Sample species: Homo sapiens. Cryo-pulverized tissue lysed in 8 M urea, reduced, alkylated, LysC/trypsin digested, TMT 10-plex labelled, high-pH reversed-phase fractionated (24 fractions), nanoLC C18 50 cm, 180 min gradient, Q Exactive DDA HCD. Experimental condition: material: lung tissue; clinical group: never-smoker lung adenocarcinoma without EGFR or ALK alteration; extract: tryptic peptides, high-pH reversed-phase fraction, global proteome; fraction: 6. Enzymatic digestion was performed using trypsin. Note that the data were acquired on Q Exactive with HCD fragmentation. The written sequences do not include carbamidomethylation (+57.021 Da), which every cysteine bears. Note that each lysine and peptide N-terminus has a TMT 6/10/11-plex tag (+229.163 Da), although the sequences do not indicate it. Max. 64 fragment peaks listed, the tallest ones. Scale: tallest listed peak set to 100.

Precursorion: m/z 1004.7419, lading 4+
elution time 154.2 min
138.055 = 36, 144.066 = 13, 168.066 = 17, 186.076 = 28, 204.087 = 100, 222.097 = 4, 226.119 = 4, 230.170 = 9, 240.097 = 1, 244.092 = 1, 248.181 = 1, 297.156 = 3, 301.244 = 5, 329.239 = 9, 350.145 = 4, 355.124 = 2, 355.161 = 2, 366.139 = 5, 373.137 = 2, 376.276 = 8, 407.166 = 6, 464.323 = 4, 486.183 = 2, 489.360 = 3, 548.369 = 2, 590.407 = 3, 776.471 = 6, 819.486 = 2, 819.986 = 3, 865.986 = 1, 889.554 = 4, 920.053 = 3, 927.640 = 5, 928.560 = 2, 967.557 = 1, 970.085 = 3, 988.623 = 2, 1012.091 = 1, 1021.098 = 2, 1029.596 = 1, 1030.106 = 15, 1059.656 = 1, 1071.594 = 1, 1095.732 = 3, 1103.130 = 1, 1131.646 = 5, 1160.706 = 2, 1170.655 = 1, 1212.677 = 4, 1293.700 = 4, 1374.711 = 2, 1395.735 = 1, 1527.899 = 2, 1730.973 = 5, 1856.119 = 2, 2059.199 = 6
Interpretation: VPGNVTAVLGETLK plus an N-glycan near 2159 Da; its composition is open, taking the precursor as the M+1 isotope peak
Confidence: 90%
Close rivals: -
Annotated peaks: ox HexNAc fragment 138.06, ox HexNAc fragment 144.07, ox HexNAc-2H2O 168.07, ox HexNAc-H2O 186.08, ox HexNAc 204.09, intact tag 230.17, a_1 301.24, b_1 329.24, ox HexHexNAc 366.14, y_1 376.28, y_2 489.36, y_3 590.41, y_5 776.47, y_6 889.55, Y0^2 928.56, y_7 988.62, Y1^2 1030.11, y_8 1059.66, Y1+Fuc^2 1103.13, Y2^2 1131.65, y_9 1160.71, Y3^2 1212.68, Y4^2 1293.70, y_13 1527.90, Y0 1856.12, Y1 2059.20